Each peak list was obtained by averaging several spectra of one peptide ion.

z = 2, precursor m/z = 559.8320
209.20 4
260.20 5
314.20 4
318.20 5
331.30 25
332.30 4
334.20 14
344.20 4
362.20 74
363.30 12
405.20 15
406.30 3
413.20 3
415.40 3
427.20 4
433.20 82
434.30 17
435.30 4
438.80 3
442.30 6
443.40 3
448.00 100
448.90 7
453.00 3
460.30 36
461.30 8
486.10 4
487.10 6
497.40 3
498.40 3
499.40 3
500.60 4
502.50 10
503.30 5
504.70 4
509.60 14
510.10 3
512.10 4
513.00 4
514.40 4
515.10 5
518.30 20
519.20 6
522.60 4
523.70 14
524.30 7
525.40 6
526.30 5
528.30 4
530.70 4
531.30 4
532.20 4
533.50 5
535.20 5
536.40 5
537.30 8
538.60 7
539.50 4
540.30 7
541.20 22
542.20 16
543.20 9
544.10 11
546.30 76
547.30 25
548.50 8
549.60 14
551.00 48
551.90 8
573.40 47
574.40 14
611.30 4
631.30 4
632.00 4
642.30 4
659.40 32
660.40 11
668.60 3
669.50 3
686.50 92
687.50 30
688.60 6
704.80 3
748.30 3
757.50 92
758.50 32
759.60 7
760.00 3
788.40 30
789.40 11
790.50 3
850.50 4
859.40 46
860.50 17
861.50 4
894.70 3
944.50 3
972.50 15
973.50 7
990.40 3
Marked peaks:
260.20 → y2 +LK
331.30 → y3 +A
460.30 → y4 +E
573.40 → y5 +L
686.50 → y6 +L
757.50 → y7 +A
448.00 → y8++ +H
362.20 → b3 +Q[Gln->pyro-Glu]LH
433.20 → b4 +A
546.30 → b5 +L
659.40 → b6 +L
788.40 → b7 +E
859.40 → b8 +A
972.50 → b9 +L
314.20 → y3-NH3
442.30 → y4-H2O
344.20 → b3-H2O
528.30 → b5-H2O
334.20 → a3
405.20 → a4
518.30 → a5
551.00 → precursor-H2O++
363.30 → b3 M+1
434.30 → b4 M+1
461.30 → y4 M+1
547.30 → b5 M+1
574.40 → y5 M+1
660.40 → b6 M+1
687.50 → y6 M+1
758.50 → y7 M+1
789.40 → b7 M+1
860.50 → b8 M+1
973.50 → b9 M+1
Potential peptides: {"Q[Gln->pyro-Glu]LHALLEALK": "99%"}
PTMs: cyclisation to pyroglutamate on Q1; Elemental formula: C52H87N13O14; Calculated mass: 1117.6495 Da; Matched intensity: 74%; Backbone bonds with an ion: 8 of 9; Source protein: Laminin subunit beta-2 (Lamb2, P15800); Position in protein: 1665-1674

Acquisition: Taxonomy: Rattus norvegicus. Fragmented by CID. MS2 resolution: low (0.5 m/z tolerance).